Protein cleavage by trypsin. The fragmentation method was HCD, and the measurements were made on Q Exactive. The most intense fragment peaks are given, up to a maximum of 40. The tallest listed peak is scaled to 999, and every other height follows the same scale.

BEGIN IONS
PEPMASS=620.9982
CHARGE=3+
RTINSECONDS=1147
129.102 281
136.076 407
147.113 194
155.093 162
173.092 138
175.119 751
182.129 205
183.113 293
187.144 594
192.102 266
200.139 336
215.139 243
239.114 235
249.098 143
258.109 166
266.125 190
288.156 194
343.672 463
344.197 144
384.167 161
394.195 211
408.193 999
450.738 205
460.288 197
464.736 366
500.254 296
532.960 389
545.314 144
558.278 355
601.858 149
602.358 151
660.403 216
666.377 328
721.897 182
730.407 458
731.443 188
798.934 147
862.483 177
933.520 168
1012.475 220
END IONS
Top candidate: YTHQEIAMATVTALRR
Reliability: fairly confident, 90%
Elemental formula: C80H133N25O24S | Calculated mass: 1859.9676 Da | Error: +2.8 ppm | Backbone bonds with an ion: 6 of 15 | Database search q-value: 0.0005 | Precursor neutral mass: 1859.973 Da | Order not shown by the fragments: Y1-T2, A7-R15
Assigned peaks:
175.119	y1
730.407	y13^2
136.076	Imm-Y
532.960	y14^3
666.377	y12^2
721.897	y13-17^2
384.167	b3-18
602.358	y11^2 isotope
601.858	y11^2
798.934	y14^2
545.314	y10^2